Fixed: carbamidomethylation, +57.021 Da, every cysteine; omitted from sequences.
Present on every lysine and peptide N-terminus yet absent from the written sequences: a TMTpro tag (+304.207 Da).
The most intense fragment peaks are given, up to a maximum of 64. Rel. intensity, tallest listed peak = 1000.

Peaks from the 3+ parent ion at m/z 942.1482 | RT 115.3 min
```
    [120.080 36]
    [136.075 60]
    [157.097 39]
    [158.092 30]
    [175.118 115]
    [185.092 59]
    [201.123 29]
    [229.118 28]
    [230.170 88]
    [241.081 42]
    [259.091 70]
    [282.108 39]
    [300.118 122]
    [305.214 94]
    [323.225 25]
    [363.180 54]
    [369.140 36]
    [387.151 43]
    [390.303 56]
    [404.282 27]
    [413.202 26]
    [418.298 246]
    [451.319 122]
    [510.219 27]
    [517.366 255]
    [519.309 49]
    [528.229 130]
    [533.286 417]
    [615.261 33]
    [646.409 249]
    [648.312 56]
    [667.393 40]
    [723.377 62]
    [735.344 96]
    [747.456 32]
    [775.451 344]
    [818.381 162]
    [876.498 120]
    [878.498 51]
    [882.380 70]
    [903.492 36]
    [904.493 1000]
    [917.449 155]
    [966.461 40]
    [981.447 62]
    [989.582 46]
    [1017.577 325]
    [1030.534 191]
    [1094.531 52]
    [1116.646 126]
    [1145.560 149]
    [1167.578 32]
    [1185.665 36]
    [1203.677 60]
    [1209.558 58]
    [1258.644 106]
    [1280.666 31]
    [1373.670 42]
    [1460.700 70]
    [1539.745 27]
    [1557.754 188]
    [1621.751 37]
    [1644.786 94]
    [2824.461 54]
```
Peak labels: 175.118 -> y1+; 363.180 -> y3+; 533.286 -> y5+; 648.312 -> y6+; 735.344 -> y7+; 882.380 -> y8+; 981.447 -> y9+; 1094.531 -> y10+; 1209.558 -> y11+; 1621.751 -> y15+; 418.298 -> b1+; 517.366 -> b2+; 646.409 -> b3+; 775.451 -> b4+; 904.493 -> b5+; 1017.577 -> b6+; 1116.646 -> b7+; 1203.677 -> b8+; 158.092 -> y1-NH3+; 818.381 -> y8-CH4SO+; 917.449 -> y9-CH4SO+; 1030.534 -> y10-CH4SO+; 1145.560 -> y11-CH4SO+; 1258.644 -> y12-CH4SO+; 1373.670 -> y13-CH4SO+; 1460.700 -> y14-CH4SO+; 1557.754 -> y15-CH4SO+; 1644.786 -> y16-CH4SO+; 1185.665 -> b8-H2O+; 390.303 -> a1+; 747.456 -> a4+; 876.498 -> a5+; 989.582 -> a6+; 157.097 -> int SP-CO; 185.092 -> int SP; 201.123 -> int VE-CO; 229.118 -> int VE; 241.081 -> int EE-H2O; 259.091 -> int EE; 282.108 -> int PSD-H2O; 300.118 -> int PSD; 387.151 -> int SPSD; 413.202 -> int PSDL; 528.229 -> int PSDLD; 305.214 -> cleaved tag
Peptide: LVEEEIVSPSDLDLVM[Oxidation]SDGLGMR
Confidence in the match: confident
Monoisotopic mass: 2823.4207 Da; Explained intensity: 87%; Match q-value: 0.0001; Neutral mass: 2823.423 Da

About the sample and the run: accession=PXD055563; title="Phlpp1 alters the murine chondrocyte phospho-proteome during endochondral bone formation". Species sampled: Mus musculus. The sample: material: chondrocytes; extract: total protein (unenriched); fraction: 04. Enzymatic digestion was performed using trypsin. The spectra were recorded on Orbitrap Fusion Lumos.